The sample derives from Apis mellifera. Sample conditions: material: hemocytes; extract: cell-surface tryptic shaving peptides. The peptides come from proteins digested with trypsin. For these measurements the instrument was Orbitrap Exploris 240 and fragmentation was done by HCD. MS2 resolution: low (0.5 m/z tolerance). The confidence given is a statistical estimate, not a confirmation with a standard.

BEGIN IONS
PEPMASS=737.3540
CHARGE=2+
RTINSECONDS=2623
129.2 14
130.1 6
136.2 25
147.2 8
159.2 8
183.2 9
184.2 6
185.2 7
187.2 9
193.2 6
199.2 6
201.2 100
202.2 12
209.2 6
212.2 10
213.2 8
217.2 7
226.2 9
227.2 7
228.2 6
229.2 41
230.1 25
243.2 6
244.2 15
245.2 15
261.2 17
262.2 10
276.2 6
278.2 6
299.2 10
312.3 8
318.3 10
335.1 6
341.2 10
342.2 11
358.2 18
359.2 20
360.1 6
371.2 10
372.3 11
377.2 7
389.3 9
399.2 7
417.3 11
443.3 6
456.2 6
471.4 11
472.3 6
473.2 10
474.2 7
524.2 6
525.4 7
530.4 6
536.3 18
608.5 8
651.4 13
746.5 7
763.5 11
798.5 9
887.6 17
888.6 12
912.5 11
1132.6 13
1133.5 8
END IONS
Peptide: DILGYNFDFQNK [0.99]
Calculated mass: 1472.6936 Da
Error: -0.1 ppm
Share of listed intensity explained: 47%
Cleavages seen: 10 of 11
Source protein: Hexamerin 70c (Hex70c, A0A8U1C2Y4)
Location: 389-400
Protein's organism: Apis mellifera
Observed mass: 1472.693 Da
Residues the ladder does not order: D1-I2
Identified fragments: 147.2 (y1 +K), 261.2 (y2 +N), 389.3 (y3 +Q), 536.3 (y4 +F), 651.4 (y5 +D), 798.5 (y6 +F), 912.5 (y7 +N), 1132.6 (y9 +GY), 229.2 (b2 +DI), 342.2 (b3 +L), 399.2 (b4 +G), 129.2 (y1-H2O), 243.2 (y2-H2O), 244.2 (y2-NH3), 372.3 (y3-NH3), 212.2 (b2-NH3), 201.2 (a2), 371.2 (a4 or y3-H2O), 136.2 (immonium Y), 1133.5 (y9 iso1)